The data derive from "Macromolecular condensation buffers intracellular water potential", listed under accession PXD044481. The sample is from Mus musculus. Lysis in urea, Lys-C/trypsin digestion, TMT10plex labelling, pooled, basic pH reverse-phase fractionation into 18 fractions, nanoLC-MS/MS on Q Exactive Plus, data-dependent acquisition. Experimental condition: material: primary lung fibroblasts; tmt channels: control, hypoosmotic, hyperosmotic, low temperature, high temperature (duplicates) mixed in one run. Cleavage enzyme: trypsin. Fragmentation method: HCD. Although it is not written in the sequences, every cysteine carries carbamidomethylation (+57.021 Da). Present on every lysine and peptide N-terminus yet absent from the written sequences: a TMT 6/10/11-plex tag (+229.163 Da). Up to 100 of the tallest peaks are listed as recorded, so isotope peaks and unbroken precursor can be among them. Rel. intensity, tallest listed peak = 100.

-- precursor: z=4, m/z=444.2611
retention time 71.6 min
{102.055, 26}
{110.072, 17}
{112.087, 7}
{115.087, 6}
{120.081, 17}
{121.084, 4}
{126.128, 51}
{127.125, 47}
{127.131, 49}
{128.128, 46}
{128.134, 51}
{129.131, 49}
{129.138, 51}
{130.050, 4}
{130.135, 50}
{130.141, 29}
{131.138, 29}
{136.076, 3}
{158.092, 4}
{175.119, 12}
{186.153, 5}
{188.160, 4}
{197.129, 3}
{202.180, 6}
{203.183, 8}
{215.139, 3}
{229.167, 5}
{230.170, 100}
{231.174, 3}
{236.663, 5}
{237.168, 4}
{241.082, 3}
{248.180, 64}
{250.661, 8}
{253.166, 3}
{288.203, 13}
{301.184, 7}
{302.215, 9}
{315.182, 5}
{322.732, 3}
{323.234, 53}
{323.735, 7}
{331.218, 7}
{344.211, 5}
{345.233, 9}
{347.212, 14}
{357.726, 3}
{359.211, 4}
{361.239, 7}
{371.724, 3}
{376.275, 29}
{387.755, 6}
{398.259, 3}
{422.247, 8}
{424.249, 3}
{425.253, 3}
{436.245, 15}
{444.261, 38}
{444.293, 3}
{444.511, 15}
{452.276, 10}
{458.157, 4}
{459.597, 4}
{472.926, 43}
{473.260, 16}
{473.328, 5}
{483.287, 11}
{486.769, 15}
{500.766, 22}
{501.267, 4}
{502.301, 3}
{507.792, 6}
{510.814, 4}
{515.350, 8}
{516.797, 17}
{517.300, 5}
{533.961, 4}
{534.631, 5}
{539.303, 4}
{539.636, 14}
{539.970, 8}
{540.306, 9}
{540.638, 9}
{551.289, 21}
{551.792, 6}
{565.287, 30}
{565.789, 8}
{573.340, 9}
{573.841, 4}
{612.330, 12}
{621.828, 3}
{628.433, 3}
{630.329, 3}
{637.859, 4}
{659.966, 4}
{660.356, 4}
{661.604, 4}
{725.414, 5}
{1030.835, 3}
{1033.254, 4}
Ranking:
#1 NRELEEELRK: very high
Modified residues: only the fixed ones | Theoretical neutral mass: 1773.0150 Da | Mass error: +0.1 ppm | Protein match: C-Jun-amino-terminal kinase-interacting protein 4 (Spag9, Q58A65) | Organism: Mus musculus | Residues the ladder does not order: none
Peaks accounted for: y1+ (376.275), y3++ (323.234), y4++ (387.755), y5++ (452.276), y6++ (516.797), y7++ (573.340), y8++ (637.859), b1+ (344.211), b2++ (250.661), b3++ (315.182), b4++ (371.724), b5++ (436.245), b6++ (500.766), b7++ (565.287), b8++ (621.828), y2-NH3+ (515.350), y3-NH3+ (628.433), y6-H2O++ (507.792), b2-NH3+ (483.287), b3-NH3+ (612.330), b4-NH3+ (725.414), precursor++++ (444.261), Imm-E (102.055), Imm-R-NH3 (112.087), tag ion (230.170), reporter (126.128), reporter (127.125), reporter (127.131), reporter (128.128), reporter (128.134), reporter (129.131), reporter (129.138), reporter (130.135), reporter (130.141), reporter (131.138), tag ion isotope (231.174), y3++ isotope (323.735), precursor++++ isotope (444.511), b6++ isotope (501.267), y6++ isotope (517.300), b7++ isotope (565.789), y7++ isotope (573.841)